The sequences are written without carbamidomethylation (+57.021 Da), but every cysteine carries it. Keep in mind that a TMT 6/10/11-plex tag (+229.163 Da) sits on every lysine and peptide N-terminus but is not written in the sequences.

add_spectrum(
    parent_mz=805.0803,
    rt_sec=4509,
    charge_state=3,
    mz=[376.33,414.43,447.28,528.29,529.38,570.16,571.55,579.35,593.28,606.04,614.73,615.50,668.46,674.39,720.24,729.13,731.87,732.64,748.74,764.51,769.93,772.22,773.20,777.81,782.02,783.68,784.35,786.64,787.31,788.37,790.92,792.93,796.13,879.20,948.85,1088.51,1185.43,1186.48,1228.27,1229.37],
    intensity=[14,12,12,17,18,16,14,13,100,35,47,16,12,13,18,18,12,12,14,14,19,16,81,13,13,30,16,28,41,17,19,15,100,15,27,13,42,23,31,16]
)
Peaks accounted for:
y10^2+: 593.28
b10^2+: 614.73
y10: 1185.43
b10: 1228.27
b17^2+: 948.85
y10 isotope: 1186.48
y5: 720.24
b10 isotope: 1229.37
y1: 376.33
b9^2+: 579.35
y9: 1088.51
y2: 447.28
Plausible peptides: {"ISEDSN[Deamidated]HGSAPPSLASDAAK": "60%"}

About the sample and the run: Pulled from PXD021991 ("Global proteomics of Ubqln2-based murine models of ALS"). The study's record names Homo sapiens and Mus musculus. Urea lysis, reduction/alkylation, methanol-chloroform precipitation, LysC/trypsin digestion, TMT10-plex labelling, basic-pH reversed-phase fractionation (12 fractions), nanoLC C18 with SPS-MS3 on an Orbitrap Fusion. Recorded for this sample: material: hippocampus; tmt channels: Ubqln2 knockout and wild type littermates mixed; method: TMT10-plex SPS-MS3, Orbitrap Fusion; fraction: 8. The proteins were cleaved with trypsin. MS2 fragmentation method: CID. Fragments were measured at unit resolution, so match them within 0.5 m/z.